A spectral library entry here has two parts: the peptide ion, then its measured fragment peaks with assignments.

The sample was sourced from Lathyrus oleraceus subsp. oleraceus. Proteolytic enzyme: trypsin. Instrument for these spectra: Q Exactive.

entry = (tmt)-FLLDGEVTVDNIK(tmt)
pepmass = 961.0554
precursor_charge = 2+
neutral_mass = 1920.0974
|| m/e || Abundance || assignment ||
|| 110.071 || 3 ||  ||
|| 120.081 || 16 || Imm-F ||
|| 136.076 || 10 ||  ||
|| 173.150 || 7 ||  ||
|| 186.153 || 5 ||  ||
|| 188.160 || 6 ||  ||
|| 230.170 || 87 || cleaved tag ||
|| 253.247 || 100 ||  ||
|| 255.255 || 94 ||  ||
|| 257.261 || 72 ||  ||
|| 259.267 || 66 ||  ||
|| 344.213 || 23 ||  ||
|| 349.243 || 17 || a1 ||
|| 351.312 || 5 ||  ||
|| 376.276 || 32 || y1 ||
|| 377.238 || 34 || b1 ||
|| 429.302 || 10 ||  ||
|| 457.297 || 19 ||  ||
|| 462.328 || 10 || a2 ||
|| 489.362 || 8 || y2 ||
|| 490.322 || 26 || b2 ||
|| 505.320 || 10 ||  ||
|| 570.382 || 14 ||  ||
|| 603.403 || 31 || b3 ||
|| 618.401 || 7 ||  ||
|| 671.431 || 3 ||  ||
|| 699.423 || 18 ||  ||
|| 718.433 || 30 || b4 ||
|| 770.461 || 20 ||  ||
|| 775.454 || 5 || b5 ||
|| 803.398 || 3 ||  ||
|| 815.338 || 4 ||  ||
|| 817.494 || 3 || y5 ||
|| 841.498 || 7 ||  ||
|| 876.500 || 8 || a6 ||
|| 904.498 || 22 || b6 ||
|| 918.544 || 7 || y6 ||
|| 1003.559 || 5 || b7 ||
|| 1319.706 || 5 ||  ||
|| 1694.677 || 4 ||  ||
END
Chance of being right: 99%

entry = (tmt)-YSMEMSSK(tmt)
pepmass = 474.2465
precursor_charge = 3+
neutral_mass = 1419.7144
|| m/e || Abundance || assignment ||
|| 110.072 || 4 ||  ||
|| 136.076 || 3 || Imm-Y ||
|| 146.063 || 3 ||  ||
|| 147.076 || 3 ||  ||
|| 167.082 || 3 ||  ||
|| 173.150 || 6 ||  ||
|| 175.119 || 3 ||  ||
|| 186.153 || 4 ||  ||
|| 230.170 || 60 || cleaved tag ||
|| 253.248 || 90 ||  ||
|| 255.251 || 66 ||  ||
|| 257.261 || 36 ||  ||
|| 259.268 || 21 ||  ||
|| 365.238 || 16 || a1 ||
|| 376.275 || 50 || y1 ||
|| 393.233 || 39 || b1 ||
|| 431.245 || 6 ||  ||
|| 445.297 || 4 || y2-H2O ||
|| 450.256 || 3 ||  ||
|| 452.271 || 20 || a2 ||
|| 462.256 || 12 || b2-H2O ||
|| 463.308 || 53 || y2 ||
|| 479.260 || 3 ||  ||
|| 479.281 || 5 ||  ||
|| 480.266 || 100 || b2 ||
|| 514.319 || 14 ||  ||
|| 532.329 || 6 || y3-H2O ||
|| 550.340 || 66 || y3 ||
|| 560.324 || 4 ||  ||
|| 565.302 || 3 ||  ||
|| 573.320 || 5 ||  ||
|| 583.311 || 30 || a3 ||
|| 593.295 || 10 || b3-H2O ||
|| 611.306 || 53 || b3 ||
|| 652.426 || 3 ||  ||
|| 663.369 || 3 || y4-H2O ||
|| 681.381 || 10 || y4 ||
|| 712.354 || 37 || a4 ||
|| 740.348 || 67 || b4 ||
|| 871.390 || 3 || b5 ||
END
Chance of being right: 99%

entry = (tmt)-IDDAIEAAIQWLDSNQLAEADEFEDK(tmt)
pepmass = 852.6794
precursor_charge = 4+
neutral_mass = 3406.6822
|| m/e || Abundance || assignment ||
|| 120.081 || 39 || Imm-F ||
|| 136.076 || 10 ||  ||
|| 159.092 || 18 || Imm-W ||
|| 187.071 || 9 || DA internal ||
|| 230.170 || 42 || cleaved tag ||
|| 242.150 || 10 || IQ internal ||
|| 243.109 || 10 || NQ internal ||
|| 245.077 || 14 || DE internal ||
|| 253.247 || 61 ||  ||
|| 255.254 || 55 ||  ||
|| 257.263 || 36 ||  ||
|| 259.269 || 28 ||  ||
|| 316.113 || 9 || EAD internal ||
|| 376.276 || 66 || y1 ||
|| 443.740 || 46 ||  ||
|| 458.281 || 9 || b2 ||
|| 491.303 || 29 || y2 ||
|| 514.777 || 11 ||  ||
|| 523.039 || 9 ||  ||
|| 573.307 || 49 || b3 ||
|| 620.344 || 41 || y3 ||
|| 644.346 || 76 || b4 ||
|| 757.430 || 69 || b5 ||
|| 767.413 || 13 || y4 ||
|| 886.470 || 60 || b6 ||
|| 896.458 || 12 || y5 ||
|| 957.507 || 100 || b7 ||
|| 1011.481 || 13 || y6 ||
|| 1028.548 || 89 || b8 ||
|| 1082.522 || 14 || y7 ||
|| 1141.638 || 16 || b9 ||
|| 1214.672 || 12 ||  ||
|| 1269.690 || 19 || b10 ||
|| 1399.701 || 10 ||  ||
|| 1456.350 || 11 ||  ||
|| 1658.916 || 15 ||  ||
|| 2213.369 || 14 ||  ||
|| 2646.924 || 22 ||  ||
|| 2821.257 || 19 ||  ||
|| 2965.604 || 17 ||  ||
END
Chance of being right: 99%

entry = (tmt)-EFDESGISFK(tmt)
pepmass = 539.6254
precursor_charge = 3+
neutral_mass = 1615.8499
|| m/e || Abundance || assignment ||
|| 120.081 || 21 || Imm-F ||
|| 143.118 || 8 ||  ||
|| 173.150 || 3 ||  ||
|| 181.061 || 5 ||  ||
|| 188.159 || 3 ||  ||
|| 199.071 || 3 ||  ||
|| 207.113 || 23 ||  ||
|| 230.170 || 40 || cleaved tag ||
|| 253.247 || 52 ||  ||
|| 255.253 || 49 ||  ||
|| 257.260 || 37 ||  ||
|| 259.266 || 35 ||  ||
|| 314.099 || 3 ||  ||
|| 331.218 || 10 || a1 ||
|| 351.311 || 3 ||  ||
|| 359.212 || 28 || b1 ||
|| 375.272 || 3 ||  ||
|| 376.275 || 83 || y1 ||
|| 410.190 || 3 ||  ||
|| 478.287 || 7 || a2 ||
|| 488.272 || 3 || b2-H2O ||
|| 506.281 || 22 || b2 ||
|| 523.307 || 4 ||  ||
|| 523.344 || 43 || y2 ||
|| 549.322 || 4 ||  ||
|| 592.365 || 3 || y3-H2O ||
|| 610.376 || 82 || y3 ||
|| 621.308 || 100 || b3 ||
|| 722.355 || 12 || a4 ||
|| 750.351 || 38 || b4 ||
|| 765.339 || 3 ||  ||
|| 809.387 || 15 || a5 ||
|| 819.372 || 8 || b5-H2O ||
|| 837.383 || 37 || b5 ||
|| 848.400 || 3 ||  ||
|| 864.391 || 3 ||  ||
|| 866.409 || 11 || a6 ||
|| 876.393 || 15 || b6-H2O ||
|| 894.404 || 52 || b6 ||
|| 979.494 || 3 ||  ||
END
Chance of being right: 99%